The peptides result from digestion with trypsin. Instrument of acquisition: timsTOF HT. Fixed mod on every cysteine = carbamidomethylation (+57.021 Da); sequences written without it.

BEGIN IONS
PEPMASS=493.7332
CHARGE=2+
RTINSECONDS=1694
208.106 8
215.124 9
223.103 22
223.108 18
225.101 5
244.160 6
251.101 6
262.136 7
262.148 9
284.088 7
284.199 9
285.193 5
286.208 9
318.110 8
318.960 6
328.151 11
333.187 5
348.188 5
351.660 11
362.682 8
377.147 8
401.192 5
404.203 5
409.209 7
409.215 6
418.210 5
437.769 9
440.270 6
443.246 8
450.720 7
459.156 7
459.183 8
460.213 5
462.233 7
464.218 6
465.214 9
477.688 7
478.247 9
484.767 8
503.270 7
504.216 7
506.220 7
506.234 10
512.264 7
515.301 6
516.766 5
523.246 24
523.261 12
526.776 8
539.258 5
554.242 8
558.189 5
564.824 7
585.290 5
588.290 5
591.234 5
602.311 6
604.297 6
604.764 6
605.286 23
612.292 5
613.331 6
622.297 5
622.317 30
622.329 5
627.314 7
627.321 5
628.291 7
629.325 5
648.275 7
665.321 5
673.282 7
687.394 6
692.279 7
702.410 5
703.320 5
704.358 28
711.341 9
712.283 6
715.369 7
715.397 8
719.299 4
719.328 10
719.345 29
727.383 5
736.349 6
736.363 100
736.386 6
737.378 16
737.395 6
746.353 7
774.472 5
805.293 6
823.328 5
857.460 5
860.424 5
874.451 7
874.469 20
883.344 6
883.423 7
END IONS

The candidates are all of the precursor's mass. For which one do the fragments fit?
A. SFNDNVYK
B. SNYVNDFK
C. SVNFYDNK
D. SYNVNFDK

Answer: D
Looking at matched b and y ions, we get 1 for A, 4 for B, 0 for C and 7 for D.

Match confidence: 98%
Fragment assignments: 223.108 is a2, 251.101 is b2, 262.136 is y2, 377.147 is int(NFD), 409.209 is y3, 464.218 is b4, 506.220 is y4-17, 523.246 is y4, 605.286 is y5-17, 622.317 is y5, 719.328 is y6-17, 736.363 is y6, 823.328 is b7-17